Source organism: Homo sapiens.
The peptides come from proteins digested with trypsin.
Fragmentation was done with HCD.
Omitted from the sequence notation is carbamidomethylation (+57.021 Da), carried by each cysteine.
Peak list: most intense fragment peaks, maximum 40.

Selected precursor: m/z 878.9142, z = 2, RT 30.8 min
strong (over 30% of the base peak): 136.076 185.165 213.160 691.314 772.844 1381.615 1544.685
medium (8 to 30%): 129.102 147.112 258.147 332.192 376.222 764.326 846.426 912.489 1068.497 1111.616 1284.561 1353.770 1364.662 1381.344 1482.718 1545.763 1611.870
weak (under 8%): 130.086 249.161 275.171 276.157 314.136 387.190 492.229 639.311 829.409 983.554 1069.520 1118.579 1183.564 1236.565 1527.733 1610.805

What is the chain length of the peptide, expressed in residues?
15 amino acid residues.

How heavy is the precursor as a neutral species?
1755.814 Da, calculated as (m/z − 1.00728) × 2.

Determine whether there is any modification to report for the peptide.
None to report.

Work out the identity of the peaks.
147.112 (y1 +K) | 275.171 (y2 +Q) | 332.192 (y3 +G) | 492.229 (y4 +C) | 1068.497 (y9) | 1284.561 (y11 +TD) | 1381.615 (y12 +P) | 691.314 (y12²⁺) | 1544.685 (y13 +Y) | 772.844 (y13²⁺) | 213.160 (b2 +VI) | 376.222 (b3 +Y) | 129.102 (y1-H2O) | 130.086 (y1-NH3) | 258.147 (y2-NH3) | 764.326 (y13-NH3²⁺) | 185.165 (a2) | 314.136 (int(PTD)) | 136.076 (imm. Y)

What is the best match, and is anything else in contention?
VIYPTDSRGEFCGQK
Estimated confidence: secure
Lower-ranked matches: none

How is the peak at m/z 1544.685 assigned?
The ion y13 accounts for m/z 1544.685: the last 13 residues (YPTDSRGEFCGQK), charge 1+.